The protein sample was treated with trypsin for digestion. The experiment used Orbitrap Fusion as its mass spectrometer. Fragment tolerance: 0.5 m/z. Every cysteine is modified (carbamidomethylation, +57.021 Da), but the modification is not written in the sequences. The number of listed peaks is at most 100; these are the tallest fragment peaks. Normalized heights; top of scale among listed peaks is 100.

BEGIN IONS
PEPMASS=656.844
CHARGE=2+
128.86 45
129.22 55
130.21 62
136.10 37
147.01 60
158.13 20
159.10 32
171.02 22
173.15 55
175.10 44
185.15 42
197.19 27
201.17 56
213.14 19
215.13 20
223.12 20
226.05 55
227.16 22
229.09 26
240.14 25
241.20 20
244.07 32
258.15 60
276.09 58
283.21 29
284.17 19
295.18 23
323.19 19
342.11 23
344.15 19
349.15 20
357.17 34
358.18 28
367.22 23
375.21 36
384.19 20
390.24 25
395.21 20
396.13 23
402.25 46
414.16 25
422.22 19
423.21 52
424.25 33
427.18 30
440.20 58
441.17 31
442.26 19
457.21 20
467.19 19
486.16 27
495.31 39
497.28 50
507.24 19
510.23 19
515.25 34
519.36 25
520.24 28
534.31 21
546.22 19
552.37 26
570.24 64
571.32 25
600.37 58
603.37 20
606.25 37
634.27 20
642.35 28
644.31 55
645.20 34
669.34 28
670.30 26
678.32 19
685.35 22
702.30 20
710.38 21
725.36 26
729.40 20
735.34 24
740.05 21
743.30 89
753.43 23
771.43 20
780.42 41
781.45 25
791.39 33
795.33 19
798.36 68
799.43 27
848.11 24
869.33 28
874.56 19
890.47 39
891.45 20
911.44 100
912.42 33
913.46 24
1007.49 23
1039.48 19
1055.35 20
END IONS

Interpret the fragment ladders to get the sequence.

The precursor ion at m/z 656.844 carries charge 2+, so its neutral mass is 1311.673 Da.

y series (read from the C-terminus; start 19.018, water plus a proton):
y1 147.01: +127.99 = K/Q
y2 276.09: +129.08 = E
y3 423.21: +147.12 = F
y4 570.24: +147.03 = F
y5 669.34: +99.10 = V
y6 798.36: +129.02 = E
y7 911.44: +113.08 = L/I
y8 1039.48: +128.04 = K/Q
From the final y ion to the whole peptide (MH+): 273.20 = maybe C(+57.02) + L/I, or S + W; order not shown

The b series is read from the N-terminus and starts from a proton (1.007):
b2 159.10: +158.09 = maybe A + S, or G + T; order not shown
b4 402.25: +243.15 = maybe D + K/Q, or E + N, or G + W, or R + S; order not shown
b5 515.25: +113.00 = L/I
b6 644.31: +129.06 = E
b7 743.30: +98.99 = V
b8 890.47: +147.17 = F
Between the last b ion and the whole peptide (MH+ - H2O): 404.20 = a gap, left open

From b 159.10, y 1039.48 and the neutral mass: 115.11 = D

These steps get as far as <158.09>D(K/Q)LEVFFE(K/Q), leaving the gaps open. Mass does not tell L from I, so L stands for either.

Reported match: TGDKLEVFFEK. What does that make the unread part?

The gap of 158.09 is TG, calculated 158.069.
Its calculated mass is 1311.671 Da, and the precursor gives 1311.673.

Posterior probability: 0.99
Labelled peaks: 147.01 is y1, 159.10 is b2, 258.15 is b5++ or y2-H2O, 276.09 is y2, 384.19 is b4-H2O, 402.25 is b4, 423.21 is y3, 515.25 is b5, 520.24 is y8++, 570.24 is y4, 571.32 is y4 isotope, 606.25 is y10++, 644.31 is b6, 669.34 is y5, 725.36 is b7-H2O, 743.30 is b7, 798.36 is y6, 799.43 is y6 isotope, 890.47 is b8, 891.45 is b8 isotope, 911.44 is y7, 912.42 is y7 isotope, 1039.48 is y8